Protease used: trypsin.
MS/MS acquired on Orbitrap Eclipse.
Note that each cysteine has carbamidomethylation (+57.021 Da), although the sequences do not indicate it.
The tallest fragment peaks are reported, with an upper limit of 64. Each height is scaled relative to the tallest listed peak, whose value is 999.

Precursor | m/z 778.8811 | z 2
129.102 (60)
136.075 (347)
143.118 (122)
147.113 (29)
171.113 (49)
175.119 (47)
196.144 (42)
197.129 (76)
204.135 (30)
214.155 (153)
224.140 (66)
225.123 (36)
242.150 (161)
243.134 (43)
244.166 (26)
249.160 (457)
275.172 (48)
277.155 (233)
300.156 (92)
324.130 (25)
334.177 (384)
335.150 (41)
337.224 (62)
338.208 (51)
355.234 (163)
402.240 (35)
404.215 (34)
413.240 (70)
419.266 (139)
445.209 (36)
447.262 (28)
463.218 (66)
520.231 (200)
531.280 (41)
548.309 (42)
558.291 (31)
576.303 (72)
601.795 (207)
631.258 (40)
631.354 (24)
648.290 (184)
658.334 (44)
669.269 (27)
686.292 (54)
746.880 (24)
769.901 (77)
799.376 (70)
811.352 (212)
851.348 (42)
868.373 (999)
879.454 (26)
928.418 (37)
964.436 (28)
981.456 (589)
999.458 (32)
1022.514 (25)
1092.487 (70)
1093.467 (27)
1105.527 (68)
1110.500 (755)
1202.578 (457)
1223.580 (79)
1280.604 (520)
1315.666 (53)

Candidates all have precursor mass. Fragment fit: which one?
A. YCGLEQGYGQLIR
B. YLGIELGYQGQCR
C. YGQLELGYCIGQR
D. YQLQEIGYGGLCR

B.

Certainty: almost certain, 99%
Peak annotations: Y immonium = 136.075 | int(LG-CO) = 143.118 | int(LG) = 171.113 | y1 = 175.119 | int(IE-H2O) = 225.123 | int(IE) = 243.134 | a2 = 249.160 | b2 = 277.155 | int(GIE) = 300.156 | b3 = 334.177 | y2 = 335.150 | int(LGIE) = 413.240 | a4 = 419.266 | b4 = 447.262 | int(ELGY) = 463.218 | y4 = 520.231 | a5 = 548.309 | b5-H2O = 558.291 | b5 = 576.303 | y5-NH3 = 631.258 | y5 = 648.290 | y6 = 811.352 | y7-NH3 = 851.348 | y7 = 868.373 | y8-NH3 = 964.436 | y8 = 981.456 | y9-H2O = 1092.487 | y9-NH3 = 1093.467 | y9 = 1110.500 | y10 = 1223.580 | y11 = 1280.604